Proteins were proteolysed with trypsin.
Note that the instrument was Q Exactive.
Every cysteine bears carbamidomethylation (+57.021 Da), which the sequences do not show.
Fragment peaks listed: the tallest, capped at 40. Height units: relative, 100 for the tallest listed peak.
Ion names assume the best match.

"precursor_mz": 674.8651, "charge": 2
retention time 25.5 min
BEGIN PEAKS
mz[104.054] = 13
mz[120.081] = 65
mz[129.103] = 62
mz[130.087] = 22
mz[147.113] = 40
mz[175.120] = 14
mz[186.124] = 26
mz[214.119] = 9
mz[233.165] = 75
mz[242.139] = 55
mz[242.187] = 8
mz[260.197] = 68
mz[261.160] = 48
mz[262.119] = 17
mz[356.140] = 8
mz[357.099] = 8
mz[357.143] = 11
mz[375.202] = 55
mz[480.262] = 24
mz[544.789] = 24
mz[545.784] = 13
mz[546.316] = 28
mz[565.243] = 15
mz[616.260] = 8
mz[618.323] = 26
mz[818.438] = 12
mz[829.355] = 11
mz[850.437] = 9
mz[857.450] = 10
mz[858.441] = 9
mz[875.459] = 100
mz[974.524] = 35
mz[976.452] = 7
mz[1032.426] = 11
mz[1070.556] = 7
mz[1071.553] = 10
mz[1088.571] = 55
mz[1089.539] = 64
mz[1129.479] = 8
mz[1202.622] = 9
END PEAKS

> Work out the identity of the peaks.
147.11	y1 +K
260.20	y2 +L
818.44	y7
875.46	y8 +G
1088.57	y10 +NV
544.79	y10++
618.32	y11++ +F
261.16	b2 +LF
375.20	b3 +N
1089.54	b10
1202.62	b11 +L
129.10	y1-H2O
130.09	y1-NH3
242.19	y2-H2O
857.45	y8-H2O
1070.56	y10-H2O
1071.55	y10-NH3
233.17	a2
186.12	internal-NV-CO
214.12	internal-NV
262.12	internal-FN
120.08	immonium F

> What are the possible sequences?
LFNVGTGREDLK (99%)

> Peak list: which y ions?
y1, y2, y7, y8, y10 and y11.

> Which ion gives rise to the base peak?
The signal at m/z 875.459 is annotated y8: the last 8 residues (GTGREDLK), charge 1+.